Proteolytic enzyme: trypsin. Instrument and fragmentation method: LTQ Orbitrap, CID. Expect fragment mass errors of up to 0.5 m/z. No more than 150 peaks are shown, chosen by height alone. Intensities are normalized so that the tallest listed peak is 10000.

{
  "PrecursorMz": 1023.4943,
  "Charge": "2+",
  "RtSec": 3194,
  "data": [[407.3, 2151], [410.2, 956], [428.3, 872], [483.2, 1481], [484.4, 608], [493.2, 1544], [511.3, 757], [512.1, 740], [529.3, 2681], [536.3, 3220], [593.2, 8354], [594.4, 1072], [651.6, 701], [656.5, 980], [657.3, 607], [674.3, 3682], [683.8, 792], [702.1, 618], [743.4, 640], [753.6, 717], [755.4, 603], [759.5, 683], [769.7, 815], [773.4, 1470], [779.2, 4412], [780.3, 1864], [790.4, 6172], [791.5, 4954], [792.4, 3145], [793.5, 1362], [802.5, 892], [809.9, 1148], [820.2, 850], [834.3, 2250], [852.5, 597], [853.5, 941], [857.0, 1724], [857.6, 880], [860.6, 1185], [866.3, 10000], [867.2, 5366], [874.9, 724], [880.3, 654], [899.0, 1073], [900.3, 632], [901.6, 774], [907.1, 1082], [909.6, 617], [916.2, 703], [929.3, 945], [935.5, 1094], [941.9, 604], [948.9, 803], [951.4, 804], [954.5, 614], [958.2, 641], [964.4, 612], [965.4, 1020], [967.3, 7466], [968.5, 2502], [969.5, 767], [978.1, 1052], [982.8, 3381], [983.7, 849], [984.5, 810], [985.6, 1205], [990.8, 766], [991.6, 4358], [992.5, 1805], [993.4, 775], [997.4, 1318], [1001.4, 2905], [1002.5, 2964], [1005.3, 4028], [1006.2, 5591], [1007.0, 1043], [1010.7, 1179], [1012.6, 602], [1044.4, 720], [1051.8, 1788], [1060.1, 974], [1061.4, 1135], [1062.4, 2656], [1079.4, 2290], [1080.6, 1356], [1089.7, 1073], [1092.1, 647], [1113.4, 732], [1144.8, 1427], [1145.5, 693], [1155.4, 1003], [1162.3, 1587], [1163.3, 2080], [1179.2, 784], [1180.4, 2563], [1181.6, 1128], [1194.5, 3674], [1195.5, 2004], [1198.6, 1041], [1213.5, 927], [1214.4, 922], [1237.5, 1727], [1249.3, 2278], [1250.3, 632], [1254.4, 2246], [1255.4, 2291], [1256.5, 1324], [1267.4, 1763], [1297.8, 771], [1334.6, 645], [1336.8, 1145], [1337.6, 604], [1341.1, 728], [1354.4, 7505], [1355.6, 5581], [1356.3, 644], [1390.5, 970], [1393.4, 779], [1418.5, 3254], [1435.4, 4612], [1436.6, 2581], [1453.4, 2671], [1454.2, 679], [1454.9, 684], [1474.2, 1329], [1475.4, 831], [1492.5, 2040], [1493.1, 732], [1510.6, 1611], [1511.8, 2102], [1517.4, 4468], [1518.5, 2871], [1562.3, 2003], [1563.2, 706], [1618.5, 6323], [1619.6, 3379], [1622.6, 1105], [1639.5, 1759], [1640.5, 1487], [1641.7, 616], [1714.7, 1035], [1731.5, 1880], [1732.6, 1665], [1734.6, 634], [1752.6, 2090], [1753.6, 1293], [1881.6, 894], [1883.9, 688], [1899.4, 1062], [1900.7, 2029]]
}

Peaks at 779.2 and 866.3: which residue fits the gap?
Taking the difference yields 87.1, in agreement with serine (S), residue mass 87.0.

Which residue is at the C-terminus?
The residue is lysine (K).

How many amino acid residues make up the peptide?
It has 18 residues.

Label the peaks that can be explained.
b5-H2O+ (410.2); b5+ (428.3); b6-H2O+ (511.3); y4+ (536.3); y5+ (593.2); y5+ isotope (594.4); b7-H2O+ (674.3); y12++ (759.5); y6+ (779.2); y6+ isotope (780.3); y13++ (809.9); b8-H2O+ (834.3); y7+ (866.3); y7+ isotope (867.2); y8+ (967.3); y8+ isotope (968.5); b10-H2O+ (1061.4); b10-NH3+ (1062.4); b10+ (1079.4); b11+ (1180.4); b11+ isotope (1181.6); y10+ (1194.5); y10+ isotope (1195.5); b12+ (1267.4); y11+ (1354.4); y11+ isotope (1355.6); b13-NH3+ (1436.6); b14+ (1510.6); y12+ (1517.4); y12+ isotope (1518.5); y13+ (1618.5); y13+ isotope (1619.6); b15-NH3+ (1622.6); b15+ (1639.5); b15+ isotope (1640.5); y14-NH3+ (1714.7); b16+ (1752.6); b16+ isotope (1753.6)

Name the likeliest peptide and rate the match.
TGGVLTYC[Carbamidomethyl]NLTSWGELM[Oxidation]K [high]

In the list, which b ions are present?
b5, b10, b11, b12, b14, b15 and b16.

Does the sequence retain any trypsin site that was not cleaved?
None.

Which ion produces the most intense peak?
Peak at m/z 866.3, assigned y7+: the last 7 residues (SWGELMK), charge 1+.